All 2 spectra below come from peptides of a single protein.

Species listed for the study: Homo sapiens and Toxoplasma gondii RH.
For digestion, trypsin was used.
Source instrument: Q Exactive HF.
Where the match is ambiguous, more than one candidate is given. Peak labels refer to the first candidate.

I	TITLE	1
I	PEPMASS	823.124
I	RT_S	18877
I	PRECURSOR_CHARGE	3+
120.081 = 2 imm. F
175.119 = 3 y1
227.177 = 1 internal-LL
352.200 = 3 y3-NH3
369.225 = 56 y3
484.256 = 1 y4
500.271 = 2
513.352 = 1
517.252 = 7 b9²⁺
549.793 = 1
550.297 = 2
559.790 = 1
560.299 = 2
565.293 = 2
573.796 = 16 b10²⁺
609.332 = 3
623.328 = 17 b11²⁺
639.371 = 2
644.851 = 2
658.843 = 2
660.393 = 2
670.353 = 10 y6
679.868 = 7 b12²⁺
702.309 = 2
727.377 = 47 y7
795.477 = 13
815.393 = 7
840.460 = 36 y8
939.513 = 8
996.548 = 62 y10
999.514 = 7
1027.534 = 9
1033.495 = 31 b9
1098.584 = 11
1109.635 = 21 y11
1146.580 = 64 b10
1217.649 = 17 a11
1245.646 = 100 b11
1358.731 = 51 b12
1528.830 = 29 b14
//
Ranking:
* FALGETREELVLLGVIGSVDPPR (99%)

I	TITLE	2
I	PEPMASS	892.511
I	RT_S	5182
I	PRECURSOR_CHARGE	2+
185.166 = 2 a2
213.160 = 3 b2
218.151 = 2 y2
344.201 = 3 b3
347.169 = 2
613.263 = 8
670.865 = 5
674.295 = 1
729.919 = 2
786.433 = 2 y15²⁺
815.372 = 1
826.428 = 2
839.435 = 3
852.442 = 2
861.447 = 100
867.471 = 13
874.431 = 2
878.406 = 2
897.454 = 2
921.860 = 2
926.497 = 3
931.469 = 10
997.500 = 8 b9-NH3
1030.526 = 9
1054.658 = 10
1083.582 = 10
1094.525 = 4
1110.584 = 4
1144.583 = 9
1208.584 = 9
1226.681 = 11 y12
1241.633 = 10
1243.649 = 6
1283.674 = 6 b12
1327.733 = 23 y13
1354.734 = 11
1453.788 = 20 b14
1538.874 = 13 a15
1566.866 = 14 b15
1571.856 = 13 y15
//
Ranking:
* VIMITGDQRPTAVAIAK (99%)

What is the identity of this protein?
P-type sodium-transporting ATPase4 (ATP4, B9QMJ0, Toxoplasma gondii).

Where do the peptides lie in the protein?
FALGETREELVLLGVIGSVDPPR (798-820), VIMITGDQRPTAVAIAK (837-853).

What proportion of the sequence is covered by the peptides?
Coverage 3% (40/1338 residues).